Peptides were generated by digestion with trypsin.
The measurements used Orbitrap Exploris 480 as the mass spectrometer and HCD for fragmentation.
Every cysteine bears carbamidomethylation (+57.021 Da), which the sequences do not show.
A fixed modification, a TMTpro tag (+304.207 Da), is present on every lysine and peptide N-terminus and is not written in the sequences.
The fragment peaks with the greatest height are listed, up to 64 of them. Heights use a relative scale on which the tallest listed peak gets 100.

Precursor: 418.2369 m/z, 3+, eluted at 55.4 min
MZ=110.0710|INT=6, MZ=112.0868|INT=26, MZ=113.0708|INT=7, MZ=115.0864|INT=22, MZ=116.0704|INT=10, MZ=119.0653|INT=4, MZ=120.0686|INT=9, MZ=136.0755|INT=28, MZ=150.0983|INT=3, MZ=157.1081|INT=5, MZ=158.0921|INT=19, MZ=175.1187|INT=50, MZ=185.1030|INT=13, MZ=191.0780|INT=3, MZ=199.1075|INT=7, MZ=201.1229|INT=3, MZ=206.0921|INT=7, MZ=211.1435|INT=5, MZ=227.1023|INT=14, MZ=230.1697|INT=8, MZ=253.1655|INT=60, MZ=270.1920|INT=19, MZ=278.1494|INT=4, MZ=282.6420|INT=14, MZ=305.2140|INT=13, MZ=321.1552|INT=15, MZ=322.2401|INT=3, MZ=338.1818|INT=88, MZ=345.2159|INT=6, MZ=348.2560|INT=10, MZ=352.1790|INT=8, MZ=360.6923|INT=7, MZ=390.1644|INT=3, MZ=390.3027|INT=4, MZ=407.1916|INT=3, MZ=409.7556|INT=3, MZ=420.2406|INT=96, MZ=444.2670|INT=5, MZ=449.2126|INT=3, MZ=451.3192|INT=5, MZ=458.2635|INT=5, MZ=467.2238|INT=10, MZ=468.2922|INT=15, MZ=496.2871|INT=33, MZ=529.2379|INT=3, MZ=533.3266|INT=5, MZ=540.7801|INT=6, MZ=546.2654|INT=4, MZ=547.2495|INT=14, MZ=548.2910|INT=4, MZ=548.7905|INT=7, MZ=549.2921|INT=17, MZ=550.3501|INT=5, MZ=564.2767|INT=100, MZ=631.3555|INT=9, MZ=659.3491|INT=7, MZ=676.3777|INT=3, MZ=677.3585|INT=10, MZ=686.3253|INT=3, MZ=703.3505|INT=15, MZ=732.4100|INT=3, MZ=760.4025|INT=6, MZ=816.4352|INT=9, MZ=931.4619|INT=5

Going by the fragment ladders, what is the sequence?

Since the precursor at m/z 418.2369 has charge 3+, its neutral mass is 1251.689 Da.

y ladder, read from the C-terminal end, beginning with water plus a proton (19.018):
y1 175.1187: +156.1009 = R
y2 338.1818: +163.0631 = Y
y3 467.2238: +129.0420 = E
y4 564.2767: +97.0529 = P
Step from the last y ion to MH+: 688.42 = an unresolved gap

b series, reading in from the N-terminus, initial value a proton (1.007):
b1 420.2406: +419.2333 = D with the terminal +304.21
b2 533.3266: +113.0860 = L/I

b 533.3266 plus y 564.2767 differs from the neutral mass plus two protons by 156.10 = R

The matched sequence, DIRPEYR, has a theoretical mass of 1251.690 Da. Caveat: nothing in these steps tells L from I.

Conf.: 99%
Fragment matches: 564.2767 (y4) | 420.2406 (b1) | 338.1818 (y2) | 175.1187 (y1) | 496.2871 (int. IRPE) | 136.0755 (immonium Y) | 112.0868 (immonium R-NH3) | 270.1920 (int. IR) | 158.0921 (y1-NH3) | 321.1552 (y2-NH3) | 703.3505 (y5-NH3) | 282.6420 (y4²⁺) | 227.1023 (int. PE) | 547.2495 (y4-NH3) | 305.2140 (intact tag) | 467.2238 (y3) | 816.4352 (y6-NH3) | 352.1790 (y5-NH3²⁺) | 199.1075 (int. PE-CO) | 360.6923 (y5²⁺) | 345.2159 (b3²⁺) | 458.2635 (b5²⁺) | 533.3266 (b2) | 157.1081 (y1-H2O) | 546.2654 (y4-H2O) | 390.1644 (int. PEY) | 449.2126 (y3-H2O)